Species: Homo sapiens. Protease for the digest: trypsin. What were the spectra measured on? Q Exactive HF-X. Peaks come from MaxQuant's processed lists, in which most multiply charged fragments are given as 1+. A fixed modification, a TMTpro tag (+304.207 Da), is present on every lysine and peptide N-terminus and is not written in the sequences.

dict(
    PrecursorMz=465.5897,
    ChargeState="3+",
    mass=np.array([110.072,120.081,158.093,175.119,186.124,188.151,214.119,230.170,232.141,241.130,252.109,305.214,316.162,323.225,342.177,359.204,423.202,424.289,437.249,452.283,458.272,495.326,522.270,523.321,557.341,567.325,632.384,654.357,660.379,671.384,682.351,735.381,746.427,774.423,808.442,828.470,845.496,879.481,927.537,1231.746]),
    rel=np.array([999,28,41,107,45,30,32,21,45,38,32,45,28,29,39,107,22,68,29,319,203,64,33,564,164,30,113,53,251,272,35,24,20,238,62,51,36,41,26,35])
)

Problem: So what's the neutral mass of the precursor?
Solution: Computed: 1393.747 Da. Method: (m/z − 1.00728) × 3.

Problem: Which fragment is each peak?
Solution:
110.072	Imm-H
120.081	Imm-F
158.093	y1-NH3
175.119	y1
186.124	NV-CO internal
214.119	NV internal
252.109	HN internal
305.214	whole tag
359.204	y3-CH4SO
423.202	y3
424.289	a1
437.249	b5 2+
452.283	b1
458.272	y4-CH4SO
495.326	a2
522.270	y4
523.321	b2
557.341	y5-CH4SO
632.384	a3
660.379	b3
671.384	y6-CH4SO
735.381	y6
746.427	a4
774.423	b4
808.442	y7-CH4SO
879.481	y8-CH4SO

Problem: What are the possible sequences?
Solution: FAHNVVTM[+15.9949]R - secure